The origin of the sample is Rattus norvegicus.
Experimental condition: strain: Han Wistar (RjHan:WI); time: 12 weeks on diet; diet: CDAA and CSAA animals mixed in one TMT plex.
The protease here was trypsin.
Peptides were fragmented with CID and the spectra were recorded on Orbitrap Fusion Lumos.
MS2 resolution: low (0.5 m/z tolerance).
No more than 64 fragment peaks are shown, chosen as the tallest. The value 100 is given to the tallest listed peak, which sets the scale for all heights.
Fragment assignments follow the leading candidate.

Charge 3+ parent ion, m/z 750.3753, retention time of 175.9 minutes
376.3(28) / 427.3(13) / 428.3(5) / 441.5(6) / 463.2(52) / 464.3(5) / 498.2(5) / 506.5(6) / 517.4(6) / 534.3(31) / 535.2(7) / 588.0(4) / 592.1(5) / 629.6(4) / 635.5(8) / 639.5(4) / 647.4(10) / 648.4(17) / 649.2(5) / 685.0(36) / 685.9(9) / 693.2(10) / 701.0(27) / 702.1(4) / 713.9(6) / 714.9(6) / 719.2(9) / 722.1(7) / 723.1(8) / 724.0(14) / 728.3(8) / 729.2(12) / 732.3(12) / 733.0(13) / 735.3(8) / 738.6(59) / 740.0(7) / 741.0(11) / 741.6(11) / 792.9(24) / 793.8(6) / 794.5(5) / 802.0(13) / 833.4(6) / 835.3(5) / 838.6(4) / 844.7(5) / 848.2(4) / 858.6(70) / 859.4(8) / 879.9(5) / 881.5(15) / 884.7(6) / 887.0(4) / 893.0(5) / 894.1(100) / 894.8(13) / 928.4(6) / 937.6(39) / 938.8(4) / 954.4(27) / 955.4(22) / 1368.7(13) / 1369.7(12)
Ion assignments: 376.3 y1 +K(+229.16) | 463.2 y2 +S | 534.3 y3 +A | 647.4 y4 +L | 881.5 y6 +SM(+15.99) | 648.4 y10++ | 741.6 y11++ +W | 954.4 b5 | 635.5 b8++ +PM(+15.99)A | 1368.7 b9 +V | 685.0 b9++ | 728.3 b10++ +S | 802.0 b11++ +M(+15.99) | 858.6 b12++ +L | 894.1 b13++ +A | 937.6 b14++ +S | 792.9 b11-H2O++ | 928.4 b14-H2O++ | 464.3 y2 iso1 | 1369.7 b9 iso1
Suggested sequence: (+229.16)-YC(+57.02)NTWPM(+15.99)AVSM(+15.99)LASK(+229.16) (confidence 0.99)
Modifications: a TMT 6/10/11-plex tag on the N-terminus, carbamidomethylation on C2, oxidation on M7, oxidation on M11 and a TMT 6/10/11-plex tag on K15
Theoretical neutral mass: 2248.1096 Da
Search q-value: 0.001